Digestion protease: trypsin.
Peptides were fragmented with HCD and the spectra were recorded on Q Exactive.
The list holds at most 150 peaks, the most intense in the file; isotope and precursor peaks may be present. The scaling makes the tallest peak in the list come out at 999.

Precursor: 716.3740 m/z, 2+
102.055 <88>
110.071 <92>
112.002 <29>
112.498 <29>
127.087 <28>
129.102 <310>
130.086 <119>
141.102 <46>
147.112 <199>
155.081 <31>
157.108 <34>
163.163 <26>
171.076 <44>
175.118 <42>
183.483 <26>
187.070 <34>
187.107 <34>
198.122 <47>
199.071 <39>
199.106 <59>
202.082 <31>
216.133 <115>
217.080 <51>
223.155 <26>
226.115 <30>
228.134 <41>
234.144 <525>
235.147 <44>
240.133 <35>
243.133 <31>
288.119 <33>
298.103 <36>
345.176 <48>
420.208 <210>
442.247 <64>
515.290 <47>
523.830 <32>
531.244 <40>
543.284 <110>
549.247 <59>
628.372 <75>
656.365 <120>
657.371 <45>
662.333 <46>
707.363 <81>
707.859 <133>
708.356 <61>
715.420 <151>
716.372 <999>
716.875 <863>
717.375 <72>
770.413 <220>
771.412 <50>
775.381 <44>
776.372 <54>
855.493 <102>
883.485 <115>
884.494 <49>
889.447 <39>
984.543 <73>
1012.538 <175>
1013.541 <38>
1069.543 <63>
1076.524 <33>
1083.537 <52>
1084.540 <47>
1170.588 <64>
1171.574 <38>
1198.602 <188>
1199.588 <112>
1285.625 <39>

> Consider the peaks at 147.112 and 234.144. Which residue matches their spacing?
The residue matching the gap of 87.032 is serine (S), residue mass 87.032.

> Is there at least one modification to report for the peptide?
Modifications to report: none.

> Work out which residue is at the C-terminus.
Lysine (K).

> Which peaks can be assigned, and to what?
102.055 -> imm(E), 129.102 -> y1-H2O, 130.086 -> y1-NH3, 147.112 -> y1, 187.070 -> internal-EG, 199.071 -> internal-ES-H2O, 216.133 -> y2-H2O, 217.080 -> internal-ES, 228.134 -> internal-IN, 234.144 -> y2, 235.147 -> y2 13C, 243.133 -> internal-LE, 288.119 -> internal-ETG, 345.176 -> y3-H2O, 420.208 -> y4, 442.247 -> b8(2+), 515.290 -> a5, 531.244 -> y5-H2O, 543.284 -> b5, 549.247 -> y5, 628.372 -> a6, 656.365 -> b6, 657.371 -> b6 13C, 662.333 -> y6, 707.363 -> precursor-H2O(2+), 707.859 -> precursor-NH3(2+), 708.356 -> precursor-NH3(2+) 13C, 716.372 -> precursor(2+), 716.875 -> precursor(2+) 13C, 717.375 -> precursor(2+) 13C2, 770.413 -> b7, 771.412 -> b7 13C, 776.372 -> y7, 855.493 -> a8, 883.485 -> b8, 884.494 -> b8 13C, 889.447 -> y8, 984.543 -> a9, 1012.538 -> b9, 1013.541 -> b9 13C, 1069.543 -> b10, 1198.602 -> b11, 1285.625 -> b12

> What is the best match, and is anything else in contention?
RETGVINLEGESK (0.99)

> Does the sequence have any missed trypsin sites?
The number of missed sites is 1: after R1.